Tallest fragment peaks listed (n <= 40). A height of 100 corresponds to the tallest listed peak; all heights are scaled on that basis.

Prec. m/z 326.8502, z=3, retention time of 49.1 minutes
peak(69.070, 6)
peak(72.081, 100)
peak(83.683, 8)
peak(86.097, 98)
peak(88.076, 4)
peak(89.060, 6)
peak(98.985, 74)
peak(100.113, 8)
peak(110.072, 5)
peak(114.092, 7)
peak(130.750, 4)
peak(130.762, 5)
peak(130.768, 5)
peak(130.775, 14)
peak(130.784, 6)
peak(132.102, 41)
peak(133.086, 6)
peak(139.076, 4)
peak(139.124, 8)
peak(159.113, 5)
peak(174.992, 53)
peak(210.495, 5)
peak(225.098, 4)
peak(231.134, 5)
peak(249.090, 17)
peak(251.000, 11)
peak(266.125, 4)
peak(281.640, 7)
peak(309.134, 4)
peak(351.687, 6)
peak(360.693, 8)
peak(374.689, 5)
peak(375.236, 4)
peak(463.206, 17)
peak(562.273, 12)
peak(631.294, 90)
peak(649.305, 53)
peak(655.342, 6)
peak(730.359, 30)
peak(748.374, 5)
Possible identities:
- SHTHVSVVI: very strong
Molecular formula: C43H71N13O13
Calculated monoisotopic mass: 977.5294 Da
Mass error: -0.7 ppm
Share of listed intensity explained: 62%
Organism: Homo sapiens
Residues whose order the peaks leave open: S1-H2, T3-H4
Fragment matches:
- 72.081: imm. V
- 86.097: imm. L/I
- 110.072: imm. H
- 114.092: y_1-H2O
- 132.102: y_1
- 225.098: b_2
- 281.640: b_5^2+
- 374.689: b_7^2+
- 463.206: b_4
- 562.273: b_5
- 631.294: b_6-H2O
- 649.305: b_6
- 730.359: b_7-H2O
- 748.374: b_7

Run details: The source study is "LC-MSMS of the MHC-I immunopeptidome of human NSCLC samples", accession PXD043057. organism=Homo sapiens. The sample: material: lung tumor tissue; clinical group: non-small cell lung carcinoma; extract: MHC class I immunoprecipitation (W6/32), eluted peptides. There was no protease digestion in this experiment. The mass spectrometer was orbitrap.